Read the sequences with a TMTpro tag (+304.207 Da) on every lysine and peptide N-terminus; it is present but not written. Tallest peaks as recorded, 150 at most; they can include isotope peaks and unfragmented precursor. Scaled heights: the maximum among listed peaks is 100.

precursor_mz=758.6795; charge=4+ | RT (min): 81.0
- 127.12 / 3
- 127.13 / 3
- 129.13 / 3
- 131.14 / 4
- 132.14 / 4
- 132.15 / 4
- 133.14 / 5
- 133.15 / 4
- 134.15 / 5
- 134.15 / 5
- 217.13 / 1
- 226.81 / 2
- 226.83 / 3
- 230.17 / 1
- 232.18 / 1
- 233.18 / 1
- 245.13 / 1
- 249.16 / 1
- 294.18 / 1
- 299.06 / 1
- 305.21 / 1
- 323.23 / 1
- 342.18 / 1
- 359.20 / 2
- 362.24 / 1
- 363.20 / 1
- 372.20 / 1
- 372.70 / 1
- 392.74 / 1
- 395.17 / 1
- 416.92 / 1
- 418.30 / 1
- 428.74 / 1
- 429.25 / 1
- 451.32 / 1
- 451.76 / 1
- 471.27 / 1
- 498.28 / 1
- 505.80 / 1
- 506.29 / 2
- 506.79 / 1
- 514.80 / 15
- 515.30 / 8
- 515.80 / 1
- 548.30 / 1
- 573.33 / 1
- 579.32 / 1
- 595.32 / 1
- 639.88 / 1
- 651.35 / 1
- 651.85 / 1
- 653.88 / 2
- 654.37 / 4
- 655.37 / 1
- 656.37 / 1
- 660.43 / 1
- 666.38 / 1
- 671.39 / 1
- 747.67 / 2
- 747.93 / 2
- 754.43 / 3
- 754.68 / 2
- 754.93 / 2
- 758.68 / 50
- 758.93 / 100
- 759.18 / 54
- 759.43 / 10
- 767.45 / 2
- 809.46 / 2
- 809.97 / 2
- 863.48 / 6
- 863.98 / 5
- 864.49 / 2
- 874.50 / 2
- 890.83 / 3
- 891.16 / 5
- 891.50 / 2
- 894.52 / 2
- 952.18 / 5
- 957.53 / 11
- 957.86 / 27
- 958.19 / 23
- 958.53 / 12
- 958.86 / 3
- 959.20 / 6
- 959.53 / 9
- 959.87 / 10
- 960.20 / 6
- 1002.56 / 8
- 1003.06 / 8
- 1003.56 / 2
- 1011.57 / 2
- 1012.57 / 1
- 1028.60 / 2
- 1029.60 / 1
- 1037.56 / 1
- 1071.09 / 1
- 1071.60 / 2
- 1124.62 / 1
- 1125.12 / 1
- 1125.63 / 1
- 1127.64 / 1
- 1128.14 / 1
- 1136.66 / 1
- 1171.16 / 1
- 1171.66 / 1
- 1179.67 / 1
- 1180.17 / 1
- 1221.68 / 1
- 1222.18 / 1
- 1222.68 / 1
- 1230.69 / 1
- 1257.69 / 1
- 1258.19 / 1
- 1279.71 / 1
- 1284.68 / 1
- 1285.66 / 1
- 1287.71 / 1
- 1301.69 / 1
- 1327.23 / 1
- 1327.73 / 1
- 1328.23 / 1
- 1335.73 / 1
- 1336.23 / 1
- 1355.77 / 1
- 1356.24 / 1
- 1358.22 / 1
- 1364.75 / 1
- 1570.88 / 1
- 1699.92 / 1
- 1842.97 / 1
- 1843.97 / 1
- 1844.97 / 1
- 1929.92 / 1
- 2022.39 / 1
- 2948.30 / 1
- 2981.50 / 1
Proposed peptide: GPNTSLYIRPTLIGSEPFLGVRPSR
Confidence: high
PTMs: only the fixed ones
Chemical formula: C131[13C]7H224N36[15N]2O38
Share of listed intensity explained: 72%
Bond coverage: 14 of 24
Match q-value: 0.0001
Protein's organism: Bdellovibrio bacteriovorus
Residues the ladder does not order: P2-N3, S5-L6, I8-R9, P10-L12, P17-F18, G20-R22, P23-R25
Interpreted peaks: reporter = 127.12 | reporter = 127.13 | reporter = 129.13 | reporter = 131.14 | reporter = 132.14 | reporter = 132.15 | reporter = 133.14 | reporter = 133.15 | reporter = 134.15 | reporter = 134.15 | y(2)-NH3 = 245.13 | whole tag = 305.21 | y(3)-NH3 = 342.18 | y(3) = 359.20 | b(1) = 362.24 | y(7)(2+) = 392.74 | y(4)-NH3 = 498.28 | y(9)-H2O(2+) = 505.80 | y(9)-NH3(2+) = 506.29 | y(9)-NH3(2+) iso1 = 506.79 | y(9)(2+) = 514.80 | y(9)(2+) iso1 = 515.30 | y(9)(2+) iso2 = 515.80 | b(3) = 573.33 | y(10)(2+) = 579.32 | y(12)(2+) = 651.35 | y(12)(2+) iso1 = 651.85 | b(9)(2+) = 653.88 | y(6)-NH3 = 654.37 | y(6)-NH3 iso1 = 655.37 | b(4)-H2O = 656.37 | y(6) = 671.39 | precursor-NH3(4+) = 754.43 | precursor-NH3(4+) iso1 = 754.68 | precursor-NH3(4+) iso2 = 754.93 | precursor(4+) = 758.68 | precursor(4+) iso1 = 758.93 | precursor(4+) iso2 = 759.18 | precursor(4+) iso3 = 759.43 | y(7)-NH3 = 767.45 | b(12)(2+) = 809.46 | b(12)(2+) iso1 = 809.97 | y(16)(2+) = 863.48 | y(16)(2+) iso1 = 863.98 | y(16)(2+) iso2 = 864.49 | b(6) = 874.50 | y(24)(3+) = 890.83 | y(24)(3+) iso1 = 891.16 | y(24)(3+) iso2 = 891.50 | b(14)(2+) = 894.52 | b(16)(2+) = 1002.56 | b(16)(2+) iso1 = 1003.06 | b(16)(2+) iso2 = 1003.56 | y(9)-NH3 = 1011.57 | y(9)-NH3 iso1 = 1012.57 | y(9) = 1028.60 | y(9) iso1 = 1029.60 | b(7) = 1037.56 | y(19)-NH3(2+) = 1071.09 | y(19)-NH3(2+) iso1 = 1071.60 | b(18)(2+) = 1124.62 | b(18)(2+) iso1 = 1125.12 | b(18)(2+) iso2 = 1125.63 | y(20)-NH3(2+) = 1127.64 | y(20)-NH3(2+) iso1 = 1128.14 | y(21)-NH3(2+) = 1171.16 | y(21)-NH3(2+) iso1 = 1171.66 | y(21)(2+) = 1179.67 | y(21)(2+) iso1 = 1180.17 | y(22)-NH3(2+) = 1221.68 | y(22)-NH3(2+) iso1 = 1222.18 | y(22)-NH3(2+) iso2 = 1222.68 | y(12)-NH3 = 1284.68 | y(12) = 1301.69 | y(24)-NH3(2+) = 1327.23 | y(24)-NH3(2+) iso1 = 1327.73 | y(24)-NH3(2+) iso2 = 1328.23 | y(24)(2+) = 1335.73 | y(24)(2+) iso1 = 1336.23

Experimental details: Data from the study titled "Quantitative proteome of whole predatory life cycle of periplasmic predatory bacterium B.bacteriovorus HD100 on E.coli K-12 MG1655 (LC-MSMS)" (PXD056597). Taxon: Bdellovibrio bacteriovorus HD100. The sample: strain: HD100 and K-12 MG1655; material: cell pellet; genotype: wild type; medium: Ca/HEPES buffer. Digestion enzyme: trypsin. MS/MS acquired on Orbitrap Fusion Lumos.